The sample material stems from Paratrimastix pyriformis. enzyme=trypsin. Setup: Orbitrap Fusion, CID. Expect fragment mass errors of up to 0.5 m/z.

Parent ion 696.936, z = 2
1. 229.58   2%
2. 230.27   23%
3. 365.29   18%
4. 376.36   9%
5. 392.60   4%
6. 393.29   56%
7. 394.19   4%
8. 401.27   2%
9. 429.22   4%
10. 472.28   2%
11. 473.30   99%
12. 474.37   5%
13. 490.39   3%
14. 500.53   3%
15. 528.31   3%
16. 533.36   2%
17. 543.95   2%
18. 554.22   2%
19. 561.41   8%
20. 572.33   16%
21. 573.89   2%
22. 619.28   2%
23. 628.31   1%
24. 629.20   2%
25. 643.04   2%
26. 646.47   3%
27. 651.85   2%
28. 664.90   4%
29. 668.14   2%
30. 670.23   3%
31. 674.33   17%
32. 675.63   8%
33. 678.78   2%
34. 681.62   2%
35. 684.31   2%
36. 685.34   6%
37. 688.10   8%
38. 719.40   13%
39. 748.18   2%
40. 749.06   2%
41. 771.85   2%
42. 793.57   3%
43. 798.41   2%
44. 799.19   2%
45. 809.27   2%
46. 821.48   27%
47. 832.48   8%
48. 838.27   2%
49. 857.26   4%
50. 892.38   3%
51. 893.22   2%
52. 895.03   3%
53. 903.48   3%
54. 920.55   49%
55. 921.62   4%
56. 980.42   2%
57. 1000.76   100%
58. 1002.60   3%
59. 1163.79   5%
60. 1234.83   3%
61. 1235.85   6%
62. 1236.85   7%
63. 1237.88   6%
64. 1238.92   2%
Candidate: (tmt)-YPALFVPK(tmt)
ID confidence: very strong, 99%
Alternative assignments: n/a
PTMs: a TMT 6/10/11-plex tag on the N-terminus and a TMT 6/10/11-plex tag on K8; Formula: C64[13C]8H111N11[15N]2O14; Intensity explained: 76%; Cleavages seen: 7 of 7; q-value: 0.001; Protein: VWFA domain-containing protein (PAPYR_1352, A0ABQ8UXQ8); Precursor neutral mass: 1391.857 Da; Order taken from the database: none
Fragment annotation: 365.29 a_1; 376.36 y_1; 393.29 b_1; 394.19 b_1+i; 472.28 b_2-H2O; 473.30 y_2; 474.37 y_2+i; 490.39 b_2; 533.36 a_3; 561.41 b_3; 572.33 y_3; 646.47 a_4; 674.33 b_4; 688.10 parent-H2O²⁺; 719.40 y_4; 793.57 a_5; 821.48 b_5; 832.48 y_5; 920.55 b_6; 921.62 b_6+i; 1000.76 y_7